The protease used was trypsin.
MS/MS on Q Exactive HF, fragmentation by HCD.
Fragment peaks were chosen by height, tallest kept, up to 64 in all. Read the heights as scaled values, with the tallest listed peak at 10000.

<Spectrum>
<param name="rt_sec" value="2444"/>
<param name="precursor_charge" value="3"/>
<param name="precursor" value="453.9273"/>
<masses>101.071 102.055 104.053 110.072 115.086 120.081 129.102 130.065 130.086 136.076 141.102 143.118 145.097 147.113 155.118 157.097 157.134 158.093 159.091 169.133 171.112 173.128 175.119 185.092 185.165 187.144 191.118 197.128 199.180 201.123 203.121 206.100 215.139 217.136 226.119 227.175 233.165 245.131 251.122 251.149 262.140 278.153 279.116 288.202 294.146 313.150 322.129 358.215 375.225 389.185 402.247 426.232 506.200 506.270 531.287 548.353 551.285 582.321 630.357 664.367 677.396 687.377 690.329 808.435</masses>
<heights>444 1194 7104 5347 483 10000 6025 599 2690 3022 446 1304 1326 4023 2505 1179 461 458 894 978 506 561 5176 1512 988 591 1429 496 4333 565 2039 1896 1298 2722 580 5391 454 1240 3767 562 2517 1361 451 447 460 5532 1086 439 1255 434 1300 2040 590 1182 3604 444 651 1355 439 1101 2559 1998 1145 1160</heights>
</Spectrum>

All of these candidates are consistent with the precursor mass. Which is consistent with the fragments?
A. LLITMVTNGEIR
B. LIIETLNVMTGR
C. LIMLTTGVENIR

The answer is C.

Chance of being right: 0.99
Ions assigned: 104.053 immonium M; 227.175 b2; 175.119 y1; 199.180 a2; 531.287 y4; 687.377 y6; 402.247 y3; 102.055 immonium E; 158.093 y1-NH3; 288.202 y2; 358.215 b3; 630.357 y5